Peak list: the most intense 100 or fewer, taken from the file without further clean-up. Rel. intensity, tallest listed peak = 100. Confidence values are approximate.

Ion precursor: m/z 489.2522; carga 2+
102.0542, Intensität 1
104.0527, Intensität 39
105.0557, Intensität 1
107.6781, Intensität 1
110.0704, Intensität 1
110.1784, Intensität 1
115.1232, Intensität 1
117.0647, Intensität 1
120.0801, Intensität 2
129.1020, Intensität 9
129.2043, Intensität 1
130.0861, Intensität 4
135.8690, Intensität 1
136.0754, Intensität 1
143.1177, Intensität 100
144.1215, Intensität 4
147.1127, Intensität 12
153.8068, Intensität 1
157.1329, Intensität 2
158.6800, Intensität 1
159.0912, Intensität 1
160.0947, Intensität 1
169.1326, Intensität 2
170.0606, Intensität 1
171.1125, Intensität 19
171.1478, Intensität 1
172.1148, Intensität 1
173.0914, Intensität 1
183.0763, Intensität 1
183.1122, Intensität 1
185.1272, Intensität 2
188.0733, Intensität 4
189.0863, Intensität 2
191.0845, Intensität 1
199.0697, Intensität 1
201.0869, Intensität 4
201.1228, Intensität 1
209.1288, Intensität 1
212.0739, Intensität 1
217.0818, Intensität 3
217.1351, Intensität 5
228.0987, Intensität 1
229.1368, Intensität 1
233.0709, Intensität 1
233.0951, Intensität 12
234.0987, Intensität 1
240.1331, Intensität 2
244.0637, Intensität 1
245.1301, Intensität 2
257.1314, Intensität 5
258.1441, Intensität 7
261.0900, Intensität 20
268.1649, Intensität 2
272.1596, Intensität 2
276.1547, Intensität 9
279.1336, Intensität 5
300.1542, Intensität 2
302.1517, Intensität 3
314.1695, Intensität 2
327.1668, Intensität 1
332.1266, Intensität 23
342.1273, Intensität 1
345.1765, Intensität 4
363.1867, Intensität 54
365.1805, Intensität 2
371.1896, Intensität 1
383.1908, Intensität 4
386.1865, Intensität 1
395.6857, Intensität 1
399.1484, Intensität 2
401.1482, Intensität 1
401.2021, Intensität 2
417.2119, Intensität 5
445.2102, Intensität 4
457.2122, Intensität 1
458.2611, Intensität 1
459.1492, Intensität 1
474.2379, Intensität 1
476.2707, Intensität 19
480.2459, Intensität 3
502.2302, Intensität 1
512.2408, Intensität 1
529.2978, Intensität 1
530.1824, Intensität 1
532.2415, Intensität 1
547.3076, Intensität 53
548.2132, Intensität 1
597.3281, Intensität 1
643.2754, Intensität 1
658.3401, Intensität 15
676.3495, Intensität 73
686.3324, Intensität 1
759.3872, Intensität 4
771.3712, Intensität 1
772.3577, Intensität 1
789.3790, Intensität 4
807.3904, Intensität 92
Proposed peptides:
1) GLMEAISEK (prob. 99%)
PTMs: none
Monoisotopic mass: 976.4899 Da
Precursor mass error: -0.1 ppm
Backbone bonds with an ion: 7 of 8
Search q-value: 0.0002
Fragment ions: 143.1177 (a2); 807.3904 (y7); 676.3495 (y6); 363.1867 (y3); 547.3076 (y5); 104.0527 (imm. M); 332.1266 (MEA internal); 261.0900 (ME internal); 171.1125 (b2); 476.2707 (y4); 658.3401 (y6-H2O); 233.0951 (ME-CO internal); 147.1127 (y1); 276.1547 (y2); 129.1020 (y1-H2O); 258.1441 (y2-H2O); 217.1351 (LM-CO internal); 130.0861 (y1-NH3); 201.0869 (EA internal); 445.2102 (LMEA internal); 144.1215 (a2 13C); 345.1765 (y3-H2O); 789.3790 (y7-H2O); 302.1517 (b3); 217.0818 (SE internal); 480.2459 (prec-H2O++); 272.1596 (AIS internal); 401.2021 (EAIS internal); 185.1272 (AI internal); 314.1695 (EAI internal); 245.1301 (LM internal); 157.1329 (AI-CO internal); 189.0863 (SE-CO internal); 199.0697 (SE-H2O internal); 102.0542 (imm. E); 183.1122 (IS-H2O internal); 502.2302 (b5); 395.6857 (y7-NH3++); 201.1228 (IS internal); 458.2611 (y4-H2O); 105.0557 (imm. M 13C); 529.2978 (y5-H2O); 234.0987 (ME-CO internal 13C); 172.1148 (b2 13C); 474.2379 (a5); 183.0763 (EA-H2O internal); 173.0914 (EA-CO internal)

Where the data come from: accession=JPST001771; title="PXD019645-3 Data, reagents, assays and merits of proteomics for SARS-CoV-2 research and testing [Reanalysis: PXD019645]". Conditions of this sample: material: cells. The peptides result from digestion with trypsin. Acquired on Orbitrap Fusion Lumos.